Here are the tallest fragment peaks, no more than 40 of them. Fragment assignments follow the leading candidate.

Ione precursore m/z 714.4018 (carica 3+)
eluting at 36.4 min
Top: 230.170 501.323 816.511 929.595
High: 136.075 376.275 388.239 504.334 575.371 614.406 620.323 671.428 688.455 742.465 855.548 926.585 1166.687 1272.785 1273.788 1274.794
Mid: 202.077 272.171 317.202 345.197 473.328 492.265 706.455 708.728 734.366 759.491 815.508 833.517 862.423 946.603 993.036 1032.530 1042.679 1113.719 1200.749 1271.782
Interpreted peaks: 136.08 imm. Y, 230.17 whole tag, 272.17 y2, 317.20 a1, 345.20 b1, 492.27 b2, 620.32 b3, 708.73 precursor-NH3+++, 734.37 b4, 833.52 y5, 862.42 b5, 946.60 y6, 1032.53 b7, 1166.69 y8
Proposed peptide: [TMT6plex]-DFQNQLGYLGFK[TMT6plex]PR (confidence 99%)
Modifications: a TMT 6/10/11-plex tag on the N-terminus and a TMT 6/10/11-plex tag on K12
Precursor mass error: +0.0 ppm
Neutral mass: 2140.184 Da
Termini: one end was not made by the enzyme
Order not fixed by the main ion series: G10-K12, P13-R14

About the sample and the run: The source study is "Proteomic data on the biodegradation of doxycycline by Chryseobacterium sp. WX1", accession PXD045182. The material is from Chryseobacterium sp. P567. A doxycycline-degrading bacterium, Chryseobacterium sp. WX1, was studied to understand the molecular basis of doxycycline degradation. Cells were grown in triplicate in degradation medium with or without doxycycline (50 mg/L) for 24 h, and proteomes were compared by TMT-labelled quantitative proteomics, with the pooled TMT sample fractionated into 14 runs. Sample details: strain: WX1; material: cells; time: 24 h; medium: doxycycline degradation medium. Digestion was done with trypsin. MS instrument: Orbitrap Exploris 480 | fragmentation: HCD.